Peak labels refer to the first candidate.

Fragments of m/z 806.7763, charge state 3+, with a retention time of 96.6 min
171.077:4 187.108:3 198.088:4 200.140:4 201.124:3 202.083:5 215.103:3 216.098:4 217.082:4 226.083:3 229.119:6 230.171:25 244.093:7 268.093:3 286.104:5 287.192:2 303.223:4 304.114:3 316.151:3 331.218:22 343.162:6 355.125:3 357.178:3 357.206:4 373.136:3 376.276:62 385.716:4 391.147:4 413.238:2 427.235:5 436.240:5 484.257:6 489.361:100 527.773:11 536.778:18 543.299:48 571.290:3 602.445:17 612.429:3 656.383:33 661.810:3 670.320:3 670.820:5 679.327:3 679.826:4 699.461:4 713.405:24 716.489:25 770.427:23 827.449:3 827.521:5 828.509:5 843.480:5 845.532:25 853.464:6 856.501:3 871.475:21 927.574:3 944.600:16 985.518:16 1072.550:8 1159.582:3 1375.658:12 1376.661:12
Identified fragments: 376.276 y1, 489.361 y2, 602.445 y3, 716.489 y4, 845.532 y5, 944.600 y6, 853.464 y14++, 331.218 b1, 543.299 b3, 656.383 b4, 713.405 b5, 770.427 b6, 871.475 b7, 985.518 b8, 1072.550 b9, 1159.582 b10, 1375.658 b12, 699.461 y4-NH3, 827.521 y5-H2O, 828.509 y5-NH3, 927.574 y6-NH3, 303.223 a1, 843.480 a7, 187.108 internal DV-CO, 198.088 internal TN-H2O, 201.124 internal DI-CO, 202.083 internal NS, 215.103 internal DV, 216.098 internal TN, 217.082 internal TD, 226.083 internal EN-H2O, 229.119 internal DI, 244.093 internal EN, 286.104 internal STD-H2O, 304.114 internal STD, 316.151 internal TDV, 343.162 internal VEN, 357.178 internal ENI, 391.147 internal SSTD, 230.171 cleaved tag, 1376.661 b12 13C
Candidate sequences:
- [TMT6plex]-TPDIGGTNSSTDVVENILK[TMT6plex] (prob. 0.99)
Modified residues: a TMT 6/10/11-plex tag on the N-terminus and a TMT 6/10/11-plex tag on K19
Elemental formula: C98[13C]8H178N24[15N]2O37
Error: +0.6 ppm
Explained intensity: 85%
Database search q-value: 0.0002
From protein: Isocitrate dehydrogenase (NAD(+)) 3 non-catalytic subunit gamma, isoform A (Idh3g, Q8MT18)
Protein positions: 366-384
Organism: Drosophila melanogaster
Order not shown by the fragments: P2-D3, T11-D12

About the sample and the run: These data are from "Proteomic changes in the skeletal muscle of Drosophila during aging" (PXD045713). Sampled organism(s): Drosophila melanogaster. The sample: run type: fraction series; strain: w1118; material: thorax (skeletal muscle), male; mixed conditions: age 1 week and 8 weeks; fraction: 14. The protease here was trypsin. Fragmentation by HCD; spectra measured on Orbitrap Fusion.